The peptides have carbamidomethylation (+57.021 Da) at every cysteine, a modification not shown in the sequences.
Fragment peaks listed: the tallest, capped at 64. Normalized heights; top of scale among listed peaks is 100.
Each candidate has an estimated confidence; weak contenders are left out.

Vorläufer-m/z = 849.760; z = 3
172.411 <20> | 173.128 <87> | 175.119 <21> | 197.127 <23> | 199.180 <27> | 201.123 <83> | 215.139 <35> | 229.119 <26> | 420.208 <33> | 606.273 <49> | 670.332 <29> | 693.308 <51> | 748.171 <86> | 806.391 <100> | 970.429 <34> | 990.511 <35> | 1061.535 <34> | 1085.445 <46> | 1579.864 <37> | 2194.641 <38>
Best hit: SINPDEAVAYGAAVQAAILSGEGSEK
Match probability: 90%
Modifications: none; Theoretical neutral mass: 2546.2500 Da; Matched intensity: 53%; Backbone bonds with an ion: 7 of 25; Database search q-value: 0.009; Residues whose order the peaks leave open: S1-I2, N3-Q15, A17-I18, G21-E22, G23-K26
Fragment assignments: a2 = 173.128 | b2 = 201.123 | y4 = 420.208 | y6 = 606.273 | y7 = 693.308 | y8 = 806.391 | y10 = 990.511 | y11 = 1061.535

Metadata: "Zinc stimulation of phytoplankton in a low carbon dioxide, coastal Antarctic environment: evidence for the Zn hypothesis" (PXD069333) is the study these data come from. Shipboard incubation experiments with natural coastal Antarctic phytoplankton communities tested whether zinc, iron and vitamin B12 limit growth. Seawater was amended with iron, zinc, B12, combinations, or the iron chelator desferrioxamine B, and the biomass was analysed by metaproteomics to detect zinc and iron stress proteins. Sample details: organism: marine phytoplankton community (marine metagenome); material: seawater particulate biomass on GFF filter; setting: coastal Antarctic surface ocean, shipboard incubation; treatment: unamended control. Digestion enzyme: trypsin. The experiment used Orbitrap Fusion as its mass spectrometer.